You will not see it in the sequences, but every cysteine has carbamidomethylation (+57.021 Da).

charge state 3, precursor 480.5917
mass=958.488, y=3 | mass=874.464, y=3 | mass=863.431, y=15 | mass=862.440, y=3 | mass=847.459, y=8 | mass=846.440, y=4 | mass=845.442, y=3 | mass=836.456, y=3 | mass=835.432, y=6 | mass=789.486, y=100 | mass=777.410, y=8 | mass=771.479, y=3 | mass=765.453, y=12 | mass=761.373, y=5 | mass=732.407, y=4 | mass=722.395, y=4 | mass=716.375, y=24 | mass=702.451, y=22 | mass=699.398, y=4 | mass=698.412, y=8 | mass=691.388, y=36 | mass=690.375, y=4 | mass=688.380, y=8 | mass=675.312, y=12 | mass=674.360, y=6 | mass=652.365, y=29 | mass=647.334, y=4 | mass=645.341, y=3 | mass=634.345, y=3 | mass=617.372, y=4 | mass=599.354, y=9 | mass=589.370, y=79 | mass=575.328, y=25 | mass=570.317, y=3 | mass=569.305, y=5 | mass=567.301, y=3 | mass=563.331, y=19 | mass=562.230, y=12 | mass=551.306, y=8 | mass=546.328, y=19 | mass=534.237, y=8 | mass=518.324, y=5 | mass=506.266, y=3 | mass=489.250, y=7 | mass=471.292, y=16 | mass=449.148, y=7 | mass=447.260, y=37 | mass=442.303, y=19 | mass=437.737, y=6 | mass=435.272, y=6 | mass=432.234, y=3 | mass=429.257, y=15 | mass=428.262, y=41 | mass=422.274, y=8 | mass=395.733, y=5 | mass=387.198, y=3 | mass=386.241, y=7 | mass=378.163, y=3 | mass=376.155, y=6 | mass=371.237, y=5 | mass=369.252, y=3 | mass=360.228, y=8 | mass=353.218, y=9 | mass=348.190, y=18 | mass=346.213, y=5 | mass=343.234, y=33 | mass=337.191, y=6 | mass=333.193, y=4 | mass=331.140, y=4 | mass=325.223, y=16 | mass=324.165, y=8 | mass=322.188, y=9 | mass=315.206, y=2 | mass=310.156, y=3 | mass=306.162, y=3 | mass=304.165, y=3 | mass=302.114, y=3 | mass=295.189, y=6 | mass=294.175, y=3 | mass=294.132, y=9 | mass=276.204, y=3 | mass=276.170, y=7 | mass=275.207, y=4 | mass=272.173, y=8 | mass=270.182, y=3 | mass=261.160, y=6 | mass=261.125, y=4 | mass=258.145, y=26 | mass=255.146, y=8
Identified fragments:
| m/z | ion |
|---|---|
| 261.125 | b2+ |
| 275.207 | y2+ |
| 376.155 | b3+ |
| 422.274 | y3+ |
| 534.237 | a4+ |
| 562.230 | b4+ |
| 634.345 | y5-H2O+ |
| 647.334 | b10++ |
| 652.365 | y5+ |
| 675.312 | b5+ |
| 765.453 | y6+ |
Match: IM(+15.99)DWLITEFKK, probable
Elemental formula: C68H106N14O18S
Calculated mass: 1438.7530 Da
Explained intensity: 11%
Protein: Chaperone protein DnaK (dnaK, A0AAE6KSK2)
Location: 229-239
Protein's organism: Myxococcus xanthus
Likely also present: GLVQQLFR [z=2] - b3+ 270.182, y2+ 322.188, y3+ 435.272, y4+ 563.331, y5+ 691.388

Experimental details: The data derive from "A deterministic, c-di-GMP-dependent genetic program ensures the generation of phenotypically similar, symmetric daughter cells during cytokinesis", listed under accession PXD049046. The sample originates from Myxococcus xanthus. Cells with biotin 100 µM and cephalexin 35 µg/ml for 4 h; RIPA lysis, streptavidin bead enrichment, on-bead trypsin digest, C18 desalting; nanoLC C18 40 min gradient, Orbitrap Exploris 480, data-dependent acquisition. Recorded for this sample: material: cells; treatment: biotin 100 µM and cephalexin 35 µg/ml; time: 4 h; medium: 1% CTT liquid medium; extract: streptavidin enrichment of biotinylated proteins, on-bead tryptic digest. Digestion: trypsin. Fragmentation: HCD; instrument: Orbitrap Exploris 480.